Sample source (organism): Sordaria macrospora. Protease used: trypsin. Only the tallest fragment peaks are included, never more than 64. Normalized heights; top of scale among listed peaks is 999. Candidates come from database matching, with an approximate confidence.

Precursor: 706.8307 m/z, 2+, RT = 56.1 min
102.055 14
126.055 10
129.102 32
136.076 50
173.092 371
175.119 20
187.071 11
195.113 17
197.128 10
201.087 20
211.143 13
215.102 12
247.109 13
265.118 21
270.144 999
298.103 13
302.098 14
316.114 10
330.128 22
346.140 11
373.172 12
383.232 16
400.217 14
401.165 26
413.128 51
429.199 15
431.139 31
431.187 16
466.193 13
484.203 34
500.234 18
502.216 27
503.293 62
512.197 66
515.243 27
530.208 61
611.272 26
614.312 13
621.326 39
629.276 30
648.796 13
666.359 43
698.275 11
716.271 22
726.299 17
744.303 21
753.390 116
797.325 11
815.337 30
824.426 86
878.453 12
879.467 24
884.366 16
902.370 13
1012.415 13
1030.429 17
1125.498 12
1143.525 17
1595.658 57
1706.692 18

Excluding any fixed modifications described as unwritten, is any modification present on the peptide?
Nope.

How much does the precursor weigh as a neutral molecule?
The value is 1411.647 Da, the product of (m/z − 1.00728) and 2.

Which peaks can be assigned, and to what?
| m/z | ion |
|---|---|
| 173.092 | y2 +PG |
| 270.144 | y3 +P |
| 383.232 | y4 +L |
| 201.087 | b2 +EA |
| 316.114 | b3 +D |
| 431.139 | b4 +D |
| 530.208 | b5 +V |
| 629.276 | b6 +V |
| 744.303 | b7 +D |
| 815.337 | b8 +A |
| 902.370 | b9 +S |
| 1030.429 | b10 +Q |
| 1143.525 | b11 +L |
| 298.103 | b3-18 |
| 413.128 | b4-18 |
| 512.197 | b5-18 |
| 611.272 | b6-18 |
| 726.299 | b7-18 |
| 797.325 | b8-18 |
| 884.366 | b9-18 |
| 1012.415 | b10-18 |
| 1125.498 | b11-18 |
| 102.055 | a1 |
| 502.216 | a5 |
| 187.071 | int(AD) |
| 195.113 | int(PP) |
| 211.143 | int(LP) |
| 215.102 | int(DV) |
| 302.098 | int(ADD) |
| 330.128 | int(DDV) |
| 373.172 | int(VDAS) |
| 400.217 | int(ASQL) |
| 401.165 | int(ADDV) |
| 429.199 | int(DDVV) |

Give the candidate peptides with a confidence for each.
EADDVVDASQLPPG
Match probability: 0.99
Probable second peptide in the scan: YKDGVVM[Oxidation]AADNLASYGSLAR, 3+, precursor 706.35. Ions: y1 175.119, y5 503.293, y6 666.359, y7 753.390, y8 824.426